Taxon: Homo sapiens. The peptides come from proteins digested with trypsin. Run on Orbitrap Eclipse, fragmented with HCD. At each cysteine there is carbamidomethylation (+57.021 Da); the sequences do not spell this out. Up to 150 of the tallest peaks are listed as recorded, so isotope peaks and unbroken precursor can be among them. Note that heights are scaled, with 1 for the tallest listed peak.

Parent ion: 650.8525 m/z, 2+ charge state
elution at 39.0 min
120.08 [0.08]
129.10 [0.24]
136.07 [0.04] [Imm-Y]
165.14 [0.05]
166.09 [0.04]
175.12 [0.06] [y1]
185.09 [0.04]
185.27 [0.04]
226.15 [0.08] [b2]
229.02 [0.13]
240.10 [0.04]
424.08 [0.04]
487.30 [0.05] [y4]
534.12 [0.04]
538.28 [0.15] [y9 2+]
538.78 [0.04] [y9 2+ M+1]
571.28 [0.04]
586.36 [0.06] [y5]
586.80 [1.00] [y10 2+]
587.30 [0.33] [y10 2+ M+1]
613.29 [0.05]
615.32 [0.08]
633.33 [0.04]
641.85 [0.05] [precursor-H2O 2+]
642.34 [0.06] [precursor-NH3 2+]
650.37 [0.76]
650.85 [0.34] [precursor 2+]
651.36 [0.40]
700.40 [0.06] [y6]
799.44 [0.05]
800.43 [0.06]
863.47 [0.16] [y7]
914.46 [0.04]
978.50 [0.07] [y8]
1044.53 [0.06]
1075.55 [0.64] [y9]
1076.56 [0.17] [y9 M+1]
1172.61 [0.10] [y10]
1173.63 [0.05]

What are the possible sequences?
KPPDYNVALQR (almost certain, 99%)

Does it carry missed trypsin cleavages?
Zero.

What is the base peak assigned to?
The peak at m/z 586.80 is the ion y10 2+, which here means the last 10 residues (PPDYNVALQR), charge 2+.

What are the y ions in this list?
y1, y4, y5, y6, y7, y8, y9 and y10.

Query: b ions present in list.
b2.